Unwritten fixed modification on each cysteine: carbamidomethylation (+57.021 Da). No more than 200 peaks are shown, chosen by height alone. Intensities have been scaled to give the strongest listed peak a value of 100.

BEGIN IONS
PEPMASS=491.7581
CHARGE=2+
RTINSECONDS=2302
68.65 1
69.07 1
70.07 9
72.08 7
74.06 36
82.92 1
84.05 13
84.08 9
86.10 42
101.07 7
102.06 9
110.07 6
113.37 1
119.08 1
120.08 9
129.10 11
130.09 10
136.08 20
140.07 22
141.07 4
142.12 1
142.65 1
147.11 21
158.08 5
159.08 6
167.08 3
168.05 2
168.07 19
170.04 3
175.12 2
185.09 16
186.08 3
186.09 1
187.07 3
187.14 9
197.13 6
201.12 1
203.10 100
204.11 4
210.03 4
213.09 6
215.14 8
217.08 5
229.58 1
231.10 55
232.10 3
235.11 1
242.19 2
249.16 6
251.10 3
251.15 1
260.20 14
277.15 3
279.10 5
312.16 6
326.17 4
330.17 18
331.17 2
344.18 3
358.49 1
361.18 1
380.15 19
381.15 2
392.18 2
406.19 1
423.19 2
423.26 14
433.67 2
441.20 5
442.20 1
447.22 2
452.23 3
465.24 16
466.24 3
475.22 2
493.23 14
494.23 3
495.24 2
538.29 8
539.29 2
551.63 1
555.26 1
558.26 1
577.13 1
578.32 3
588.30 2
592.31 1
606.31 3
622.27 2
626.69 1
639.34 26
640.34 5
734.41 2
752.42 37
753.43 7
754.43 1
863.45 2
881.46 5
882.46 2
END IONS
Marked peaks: 147.11 = y1 +K; 260.20 = y2 +I; 423.26 = y3 +Y; 538.29 = y4 +D; 639.34 = y5 +T; 752.42 = y6 +L; 881.46 = y7 +E; 231.10 = b2 +TE; 344.18 = b3 +L; 129.10 = y1-H2O; 130.09 = y1-NH3; 242.19 = y2-H2O; 734.41 = y6-H2O; 863.45 = y7-H2O; 213.09 = b2-H2O; 326.17 = b3-H2O; 74.06 = a1; 203.10 = a2; 187.14 = internal-LT-CO; 197.13 = internal-LT-H2O; 215.14 = internal-LT; 217.08 = internal-TD; 249.16 = internal-YI-CO; 251.10 = internal-DY-CO; 277.15 = internal-YI; 279.10 = internal-DY; 312.16 = internal-LTD-H2O; 330.17 = internal-LTD; 380.15 = internal-TDY; 392.18 = internal-DYI; 493.23 = internal-LTDY; 84.05 = imm. E-H2O; 84.08 = imm. K-NH3; 86.10 = imm. L/I; 102.06 = imm. E; 136.08 = imm. Y; 204.11 = a2 M+1; 232.10 = b2 M+1; 331.17 = internal-LTD M+1; 381.15 = internal-TDY M+1; 494.23 = internal-LTDY M+1; 539.29 = y4 M+1; 640.34 = y5 M+1; 753.43 = y6 M+1; 754.43 = y6 M+2; 882.46 = y7 M+1
Hits:
1) TELTDYIK, very high, 99%
Modified residues: none | Molecular formula: C44H71N9O16 | Intensity explained: 75% | Backbone bonds with an ion: 7 of 7 | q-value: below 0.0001 | Source protein: mitochondrial processing peptidase (FUG_LOCUS258044, A0A2H3HA38) | Residues: 206-213 | Organism: Gibberella zeae | Residues the ladder does not order: none

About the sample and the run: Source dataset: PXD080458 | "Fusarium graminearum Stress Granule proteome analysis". Organism of origin: Fusarium graminearum. Recorded for this sample: extract: stress granule-enriched fraction. Peptides were produced with trypsin as the protease. The spectra were recorded on Q Exactive.